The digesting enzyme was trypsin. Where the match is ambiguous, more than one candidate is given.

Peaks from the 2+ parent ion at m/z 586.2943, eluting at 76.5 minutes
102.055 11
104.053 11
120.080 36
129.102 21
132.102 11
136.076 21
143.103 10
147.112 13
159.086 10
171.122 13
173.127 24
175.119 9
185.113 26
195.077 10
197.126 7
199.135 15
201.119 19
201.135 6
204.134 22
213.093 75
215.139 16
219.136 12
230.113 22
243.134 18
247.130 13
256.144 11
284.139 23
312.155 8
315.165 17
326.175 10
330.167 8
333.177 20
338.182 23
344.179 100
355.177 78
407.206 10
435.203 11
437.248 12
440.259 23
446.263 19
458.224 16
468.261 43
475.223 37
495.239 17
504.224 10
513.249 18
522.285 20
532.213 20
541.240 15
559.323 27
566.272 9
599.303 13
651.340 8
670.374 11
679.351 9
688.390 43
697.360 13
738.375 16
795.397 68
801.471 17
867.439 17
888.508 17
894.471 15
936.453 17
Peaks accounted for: y1 = 132.10 | y2 = 247.13 | y3 = 344.18 | y4 = 475.22 | b2 = 230.11 | b4 = 513.25 | b6 = 697.36 | y3-H2O = 326.18 | b4-H2O = 495.24 | b5-H2O = 566.27 | b6-H2O = 679.35 | PWA internal = 355.18 | PWAI internal = 468.26 | PWAIM internal = 599.30 | M immonium = 104.05
What it could be:
1. TQPWAIMPDL	very strong, 99%
Mods: none; Monoisotopic mass: 1170.5743 Da; Share of listed intensity explained: 31%; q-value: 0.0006; Peptide ends: one end was not made by the enzyme; Stretches of unproven order: T1-Q2, P3-W4, A5-I6